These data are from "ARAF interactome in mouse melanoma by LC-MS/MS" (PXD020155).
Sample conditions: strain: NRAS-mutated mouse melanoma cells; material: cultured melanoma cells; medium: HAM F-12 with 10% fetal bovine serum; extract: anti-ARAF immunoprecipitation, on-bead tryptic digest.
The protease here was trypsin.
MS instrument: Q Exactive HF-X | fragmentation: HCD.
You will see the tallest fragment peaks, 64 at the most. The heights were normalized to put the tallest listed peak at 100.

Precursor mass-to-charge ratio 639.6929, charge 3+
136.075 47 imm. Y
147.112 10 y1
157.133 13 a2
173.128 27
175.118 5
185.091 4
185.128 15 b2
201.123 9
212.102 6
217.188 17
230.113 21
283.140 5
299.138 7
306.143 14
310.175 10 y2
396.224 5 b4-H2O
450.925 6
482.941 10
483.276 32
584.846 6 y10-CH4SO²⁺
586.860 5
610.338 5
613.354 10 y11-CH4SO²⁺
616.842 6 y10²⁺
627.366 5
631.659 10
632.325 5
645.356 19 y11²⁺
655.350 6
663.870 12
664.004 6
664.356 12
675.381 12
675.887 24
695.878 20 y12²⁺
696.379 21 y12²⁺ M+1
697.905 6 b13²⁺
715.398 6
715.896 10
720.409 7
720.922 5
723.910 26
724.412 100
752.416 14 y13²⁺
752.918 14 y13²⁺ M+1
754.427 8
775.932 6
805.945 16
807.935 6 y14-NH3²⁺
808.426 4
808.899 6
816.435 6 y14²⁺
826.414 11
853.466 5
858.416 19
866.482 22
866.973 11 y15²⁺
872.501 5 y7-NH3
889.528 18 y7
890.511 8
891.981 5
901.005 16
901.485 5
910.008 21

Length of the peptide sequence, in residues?
The peptide is 17 residues long.

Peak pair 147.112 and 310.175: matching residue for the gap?
With a residue mass of 163.063, tyrosine (Y) matches the gap of 163.063.

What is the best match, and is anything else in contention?
LATQLTGPVM(ox)PIRNVYK
Confidence in the match: very high

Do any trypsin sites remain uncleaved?
Yes; the enzyme missed 1, after R13.

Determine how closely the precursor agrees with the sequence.
The theoretical value, m/z 639.6924, yields a relative error of +0.8 ppm.

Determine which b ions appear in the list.
b2 and b13.